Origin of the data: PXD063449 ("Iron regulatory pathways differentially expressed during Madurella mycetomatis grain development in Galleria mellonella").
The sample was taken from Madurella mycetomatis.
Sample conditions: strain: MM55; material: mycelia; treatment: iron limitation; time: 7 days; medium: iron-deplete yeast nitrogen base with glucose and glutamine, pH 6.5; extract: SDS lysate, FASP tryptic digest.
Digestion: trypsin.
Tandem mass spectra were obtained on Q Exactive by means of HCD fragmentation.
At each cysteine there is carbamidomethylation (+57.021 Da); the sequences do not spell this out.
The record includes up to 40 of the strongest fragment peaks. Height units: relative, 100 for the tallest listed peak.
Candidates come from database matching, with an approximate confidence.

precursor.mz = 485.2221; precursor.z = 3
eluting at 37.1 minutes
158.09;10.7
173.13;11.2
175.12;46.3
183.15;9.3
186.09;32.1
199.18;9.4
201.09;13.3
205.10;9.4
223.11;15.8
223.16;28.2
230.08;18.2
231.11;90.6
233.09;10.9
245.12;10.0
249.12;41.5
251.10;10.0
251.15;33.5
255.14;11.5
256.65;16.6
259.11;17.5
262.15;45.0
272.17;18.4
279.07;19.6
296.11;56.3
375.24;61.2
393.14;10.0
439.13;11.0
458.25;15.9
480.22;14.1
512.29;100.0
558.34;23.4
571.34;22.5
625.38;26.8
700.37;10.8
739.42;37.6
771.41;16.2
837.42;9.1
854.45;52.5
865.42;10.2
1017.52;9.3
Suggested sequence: EFCYDNLHISR
Chance of being right: 0.99
Chemical formula: C63H92N18O20S
Calculated mass: 1452.6456 Da
Precursor error: -0.8 ppm
Matched intensity: 59%
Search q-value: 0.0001
Protein's organism: Madurella mycetomatis
Peak labels: 512.29 y4, 375.24 y3, 854.45 y7, 175.12 y1, 262.15 y2, 249.12 a2, 739.42 y6, 251.15 internal-LH, 223.16 internal-LH-CO, 625.38 y5, 230.08 internal-DN, 259.11 b2-H2O, 256.65 y4^2, 480.22 internal-DNLH, 439.13 internal-CYD, 158.09 y1-NH3, 245.12 y2-NH3, 393.14 internal-YDN, 1017.52 y8, 837.42 y7-NH3